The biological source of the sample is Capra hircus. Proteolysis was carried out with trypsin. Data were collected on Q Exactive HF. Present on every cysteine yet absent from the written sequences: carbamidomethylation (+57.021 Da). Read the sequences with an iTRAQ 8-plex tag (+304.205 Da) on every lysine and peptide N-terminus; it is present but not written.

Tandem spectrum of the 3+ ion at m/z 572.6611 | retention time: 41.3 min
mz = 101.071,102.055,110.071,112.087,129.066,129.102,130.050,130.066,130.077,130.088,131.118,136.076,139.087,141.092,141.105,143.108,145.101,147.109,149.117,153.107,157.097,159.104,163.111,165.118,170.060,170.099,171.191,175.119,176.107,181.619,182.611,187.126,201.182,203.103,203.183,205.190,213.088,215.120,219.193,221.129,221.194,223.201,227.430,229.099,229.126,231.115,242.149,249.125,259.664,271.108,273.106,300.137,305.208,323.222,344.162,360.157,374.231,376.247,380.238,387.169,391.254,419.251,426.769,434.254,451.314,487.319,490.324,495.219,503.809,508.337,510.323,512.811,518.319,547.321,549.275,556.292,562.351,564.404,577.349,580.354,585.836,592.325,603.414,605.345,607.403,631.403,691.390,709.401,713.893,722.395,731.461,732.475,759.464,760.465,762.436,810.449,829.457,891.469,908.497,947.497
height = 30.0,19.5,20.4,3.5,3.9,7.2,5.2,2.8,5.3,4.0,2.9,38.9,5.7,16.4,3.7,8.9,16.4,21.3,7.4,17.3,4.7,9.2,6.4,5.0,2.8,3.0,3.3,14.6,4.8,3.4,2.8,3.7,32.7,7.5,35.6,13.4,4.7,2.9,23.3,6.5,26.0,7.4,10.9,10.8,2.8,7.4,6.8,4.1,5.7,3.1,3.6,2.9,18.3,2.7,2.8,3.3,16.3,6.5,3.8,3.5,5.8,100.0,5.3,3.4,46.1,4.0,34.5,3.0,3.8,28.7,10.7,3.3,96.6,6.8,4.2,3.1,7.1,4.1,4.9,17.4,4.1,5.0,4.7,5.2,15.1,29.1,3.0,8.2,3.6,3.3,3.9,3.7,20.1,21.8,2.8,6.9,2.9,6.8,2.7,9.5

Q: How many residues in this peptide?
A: The peptide is 9 residues long.

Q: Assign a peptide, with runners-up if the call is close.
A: {"NVLQFTEEK": "99%"}

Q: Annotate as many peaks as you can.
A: 419.25 b1, 518.32 b2, 451.31 y1, 490.32 a2, 101.07 Imm-Q, 631.40 b3, 759.46 b4, 102.06 Imm-E, 305.21 intact tag, 580.35 y2, 709.40 y3, 562.35 y2-H2O, 810.45 y4, 391.25 a1, 603.41 a3, 731.46 a4, 691.39 y3-H2O

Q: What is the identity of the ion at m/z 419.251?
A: m/z 419.251 corresponds to b1, i.e. the first residue (N), charge 1+.

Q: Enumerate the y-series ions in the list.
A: y1, y2, y3 and y4.

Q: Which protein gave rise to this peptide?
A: Chromosome alignment-maintaining phosphoprotein 1 (CHAMP1, A0A452F646), residues 670 to 678.